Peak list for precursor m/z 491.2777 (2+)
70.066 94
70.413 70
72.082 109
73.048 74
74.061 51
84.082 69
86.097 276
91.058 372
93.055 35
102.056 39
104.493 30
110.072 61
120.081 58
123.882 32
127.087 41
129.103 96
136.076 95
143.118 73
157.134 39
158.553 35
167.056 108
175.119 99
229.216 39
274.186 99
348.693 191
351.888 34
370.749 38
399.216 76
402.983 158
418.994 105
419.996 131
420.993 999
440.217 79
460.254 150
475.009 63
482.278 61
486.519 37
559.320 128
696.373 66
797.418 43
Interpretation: LATHVGEVR
Confidence in the match: 99%
Modified residues: none
Calculated mass: 980.5403 Da
Matched intensity: 33%
Neutral mass: 980.541 Da
Stretches of unproven order: L1-A2, G6-E7
Annotated peaks: 175.12 [y1]; 274.19 [y2]; 460.25 [y4]; 559.32 [y5]; 696.37 [y6]; 348.69 [y6++]; 797.42 [y7]; 399.22 [y7++]; 157.13 [a2]; 482.28 [precursor-H2O++]; 72.08 [imm V]; 74.06 [imm T]; 86.10 [imm L/I]; 102.06 [imm E]; 110.07 [imm H]

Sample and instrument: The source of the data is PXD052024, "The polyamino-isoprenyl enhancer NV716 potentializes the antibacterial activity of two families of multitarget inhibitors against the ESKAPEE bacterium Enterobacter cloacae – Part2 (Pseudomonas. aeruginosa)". Organism of origin: Pseudomonas aeruginosa BWHPSA046. Proteolysis was carried out with trypsin. Measured on Q Exactive Plus. Multiply charged fragments may be listed at their singly charged m/z, since the data were charge-deconvoluted.